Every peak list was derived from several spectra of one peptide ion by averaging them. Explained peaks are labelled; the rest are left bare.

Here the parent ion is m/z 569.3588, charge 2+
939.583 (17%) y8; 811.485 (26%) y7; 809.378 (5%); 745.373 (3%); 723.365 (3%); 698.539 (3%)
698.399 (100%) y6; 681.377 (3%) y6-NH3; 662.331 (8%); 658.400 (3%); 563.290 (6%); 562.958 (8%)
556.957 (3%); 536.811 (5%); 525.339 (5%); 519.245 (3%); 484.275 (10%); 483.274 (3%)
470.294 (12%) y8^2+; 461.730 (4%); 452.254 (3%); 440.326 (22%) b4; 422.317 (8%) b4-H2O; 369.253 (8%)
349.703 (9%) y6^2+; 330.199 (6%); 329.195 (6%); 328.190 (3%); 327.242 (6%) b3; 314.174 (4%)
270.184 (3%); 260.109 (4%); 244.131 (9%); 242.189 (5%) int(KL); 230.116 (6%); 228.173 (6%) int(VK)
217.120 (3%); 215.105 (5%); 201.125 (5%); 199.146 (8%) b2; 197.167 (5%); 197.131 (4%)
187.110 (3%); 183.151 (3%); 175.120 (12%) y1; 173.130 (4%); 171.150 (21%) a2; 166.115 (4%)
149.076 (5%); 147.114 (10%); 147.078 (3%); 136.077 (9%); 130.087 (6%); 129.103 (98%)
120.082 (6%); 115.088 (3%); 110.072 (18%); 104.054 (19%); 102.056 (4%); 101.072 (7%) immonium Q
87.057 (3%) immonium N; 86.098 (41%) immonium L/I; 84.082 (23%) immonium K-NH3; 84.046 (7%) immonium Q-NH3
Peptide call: VVKLPLNAQR (0.90)
PTMs: none; Elemental formula: C51H92N16O13; Explained intensity: 50%; Bond coverage: 4 of 9; From protein: Cysteine desulfurase CsdA (csdA, Q46925); Residues: 137-146; Organism: Escherichia coli; Order not shown by the fragments: P5-Q9

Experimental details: Species sampled: Escherichia coli. How were the ions fragmented? By HCD.